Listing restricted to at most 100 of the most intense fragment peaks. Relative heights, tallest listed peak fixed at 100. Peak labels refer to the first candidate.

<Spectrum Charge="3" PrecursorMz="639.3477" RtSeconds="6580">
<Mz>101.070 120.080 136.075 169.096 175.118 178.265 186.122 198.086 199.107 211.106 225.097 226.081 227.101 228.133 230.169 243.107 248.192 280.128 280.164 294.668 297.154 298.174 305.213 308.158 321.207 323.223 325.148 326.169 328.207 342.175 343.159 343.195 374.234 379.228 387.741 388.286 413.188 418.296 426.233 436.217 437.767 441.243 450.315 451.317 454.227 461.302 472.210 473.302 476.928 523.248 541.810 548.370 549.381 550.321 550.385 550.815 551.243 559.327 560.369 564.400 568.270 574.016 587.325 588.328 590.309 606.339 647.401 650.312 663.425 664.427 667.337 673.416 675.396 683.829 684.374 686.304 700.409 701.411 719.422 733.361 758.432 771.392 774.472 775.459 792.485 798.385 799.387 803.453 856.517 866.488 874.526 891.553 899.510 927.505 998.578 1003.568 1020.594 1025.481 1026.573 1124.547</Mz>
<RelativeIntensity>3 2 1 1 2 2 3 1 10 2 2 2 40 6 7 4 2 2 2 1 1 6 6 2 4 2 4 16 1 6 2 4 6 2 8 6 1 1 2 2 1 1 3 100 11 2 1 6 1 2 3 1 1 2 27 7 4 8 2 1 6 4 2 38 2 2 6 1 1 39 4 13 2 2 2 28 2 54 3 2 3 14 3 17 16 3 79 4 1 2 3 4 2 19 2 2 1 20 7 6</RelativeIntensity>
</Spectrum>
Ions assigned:
451.32,y1
550.39,y2
664.43,y3
792.49,y4
891.55,y5
1020.59,y6
559.33,y7^2
472.21,b1
686.30,b3
799.39,b4
1025.48,b6
1124.55,b7
647.40,y3-17
774.47,y4-18
775.46,y4-17
874.53,y5-17
437.77,y5-17^2
1003.57,y6-17
550.32,y7-18^2
550.82,y7-17^2
473.30,b2-98
588.33,b3-98
701.41,b4-98
927.51,b6-98
1026.57,b7-98
771.39,a4
199.11,internal PE-28
227.10,internal PE
228.13,internal VQ
243.11,internal QN
326.17,internal DIP
342.18,internal VQN
441.24,internal VQNV
454.23,internal PEVQ
568.27,internal PEVQN
667.34,internal PEVQNV
101.07,Q immonium
305.21,whole tag
Suggested sequence: [TMTpro]-S[Phospho]VDIPEVQNVK[TMTpro] (99%)
PTMs: a TMTpro tag on the N-terminus, phosphorylation on S1 and a TMTpro tag on K11
Formula: C69[13C]14H141N16[15N]4O28P
Monoisotopic mass: 1915.0313 Da
Backbone bonds with an ion: 9 of 10
Neutral mass: 1915.021 Da
Residues the ladder does not order: V2-D3

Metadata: The sample: fraction: 6. Enzymatic digestion was performed using trypsin. MS2 fragmentation method: HCD.